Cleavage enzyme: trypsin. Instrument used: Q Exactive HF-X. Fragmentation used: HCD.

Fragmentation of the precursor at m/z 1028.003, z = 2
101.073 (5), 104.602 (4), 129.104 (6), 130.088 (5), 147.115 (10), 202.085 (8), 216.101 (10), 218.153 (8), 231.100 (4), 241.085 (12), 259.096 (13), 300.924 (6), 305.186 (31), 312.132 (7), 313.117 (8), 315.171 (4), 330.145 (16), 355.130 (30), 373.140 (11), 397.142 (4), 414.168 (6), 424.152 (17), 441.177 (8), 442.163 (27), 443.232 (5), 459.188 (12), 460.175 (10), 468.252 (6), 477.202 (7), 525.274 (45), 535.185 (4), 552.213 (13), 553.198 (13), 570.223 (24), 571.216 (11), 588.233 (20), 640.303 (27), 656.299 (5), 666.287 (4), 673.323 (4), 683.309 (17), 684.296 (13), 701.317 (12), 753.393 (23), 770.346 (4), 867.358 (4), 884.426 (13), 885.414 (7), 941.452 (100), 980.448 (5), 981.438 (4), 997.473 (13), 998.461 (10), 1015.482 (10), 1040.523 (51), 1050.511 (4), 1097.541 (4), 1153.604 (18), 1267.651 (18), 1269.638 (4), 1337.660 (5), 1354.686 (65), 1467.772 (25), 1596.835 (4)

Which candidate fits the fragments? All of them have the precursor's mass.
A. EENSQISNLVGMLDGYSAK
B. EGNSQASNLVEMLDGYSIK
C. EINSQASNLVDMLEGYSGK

A (EENSQISNLVGMLDGYSAK). Per candidate, the matched b and y ions number 19 for A, 2 for B and 3 for C.

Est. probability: 99%
Peak labels: 101.073 immonium Q; 129.104 y1-H2O; 130.088 y1-NH3; 147.115 y1; 202.085 int(NS); 216.101 int(SQ); 218.153 y2; 231.100 a2; 241.085 b2-H2O; 259.096 b2; 305.186 y3; 312.132 int(NSQ-H2O); 315.171 int(ISN); 330.145 int(NSQ); 355.130 b3-H2O; 373.140 b3; 442.163 b4-H2O; 443.232 int(NSQI); 459.188 int(ENSQ); 460.175 b4; 468.252 y4; 525.274 y5; 570.223 b5-H2O; 588.233 b5; 640.303 y6; 673.323 a6; 683.309 b6-H2O; 684.296 b6-NH3; 701.317 b6; 753.393 y7; 770.346 b7-H2O; 884.426 y8; 941.452 y9; 997.473 b9-H2O; 998.461 b9-NH3; 1015.482 b9; 1040.523 y10; 1153.604 y11; 1267.651 y12; 1337.660 y13-NH3; 1354.686 y13; 1467.772 y14